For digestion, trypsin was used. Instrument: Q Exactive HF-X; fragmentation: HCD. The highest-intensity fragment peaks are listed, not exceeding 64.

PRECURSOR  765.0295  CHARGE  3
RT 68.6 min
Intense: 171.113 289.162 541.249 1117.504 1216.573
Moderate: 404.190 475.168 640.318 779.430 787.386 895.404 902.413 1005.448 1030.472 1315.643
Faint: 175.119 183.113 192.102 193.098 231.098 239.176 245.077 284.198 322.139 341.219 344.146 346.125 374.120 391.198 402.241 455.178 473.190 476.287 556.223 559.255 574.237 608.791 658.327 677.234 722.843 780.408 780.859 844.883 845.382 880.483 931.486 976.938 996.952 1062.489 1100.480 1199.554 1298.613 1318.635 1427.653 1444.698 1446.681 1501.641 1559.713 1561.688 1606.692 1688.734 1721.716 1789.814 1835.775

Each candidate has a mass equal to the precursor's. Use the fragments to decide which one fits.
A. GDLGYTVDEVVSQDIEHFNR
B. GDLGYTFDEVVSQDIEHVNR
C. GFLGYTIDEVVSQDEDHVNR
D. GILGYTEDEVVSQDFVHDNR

D

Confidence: near certain, 99%
Assignments:
- 175.119: y1
- 289.162: y2
- 404.190: y3
- 541.249: y4
- 640.318: y5
- 787.386: y6
- 902.413: y7
- 1030.472: y8
- 1117.504: y9
- 559.255: y9^2
- 1216.573: y10
- 608.791: y10^2
- 1315.643: y11
- 658.327: y11^2
- 1444.698: y12
- 722.843: y12^2
- 1559.713: y13
- 844.883: y14^2
- 1789.814: y15
- 895.404: y15^2
- 976.938: y16^2
- 1005.448: y17^2
- 171.113: b2
- 284.198: b3
- 341.219: b4
- 1100.480: y9-17
- 1199.554: y10-17
- 1298.613: y11-17
- 1427.653: y12-17
- 231.098: internal-TE
- 245.077: internal-ED
- 322.139: internal-GYT
- 344.146: internal-DEV
- 346.125: internal-TED
- 374.120: internal-EDE
- 473.190: internal-EDEV
- 475.168: internal-TEDE
- 845.382: y14^2+i